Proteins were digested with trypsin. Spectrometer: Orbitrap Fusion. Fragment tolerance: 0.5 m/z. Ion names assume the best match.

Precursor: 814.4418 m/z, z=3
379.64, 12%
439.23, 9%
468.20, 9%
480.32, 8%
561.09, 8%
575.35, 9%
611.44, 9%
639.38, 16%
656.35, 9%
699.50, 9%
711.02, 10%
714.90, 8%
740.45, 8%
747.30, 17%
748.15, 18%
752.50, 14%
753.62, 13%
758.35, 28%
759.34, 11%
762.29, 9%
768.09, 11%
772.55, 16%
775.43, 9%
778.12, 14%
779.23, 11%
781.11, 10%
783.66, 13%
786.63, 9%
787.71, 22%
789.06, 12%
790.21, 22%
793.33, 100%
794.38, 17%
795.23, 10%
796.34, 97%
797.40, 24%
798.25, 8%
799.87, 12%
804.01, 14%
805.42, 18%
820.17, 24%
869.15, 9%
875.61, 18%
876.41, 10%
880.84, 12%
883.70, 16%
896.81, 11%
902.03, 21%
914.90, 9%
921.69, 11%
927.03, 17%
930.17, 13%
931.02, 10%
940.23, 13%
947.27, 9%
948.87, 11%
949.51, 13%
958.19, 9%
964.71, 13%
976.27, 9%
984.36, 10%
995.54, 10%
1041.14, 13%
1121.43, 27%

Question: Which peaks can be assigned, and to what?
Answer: 639.38 [y5]; 752.50 [y6 +I]; 995.54 [y8 +DK]; 783.66 [y14^2]; 875.61 [y16^2 +LA]; 1121.43 [y20^2]; 805.42 [b7]; 902.03 [b17^2]; 714.90 [b14-18^2]; 748.15 [y13^2 or y20^3]

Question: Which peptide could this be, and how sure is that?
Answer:
1. TVTDKFLAAIISSVDKIPYGM[Oxidation]R - 0.99

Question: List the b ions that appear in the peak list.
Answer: b7 and b17.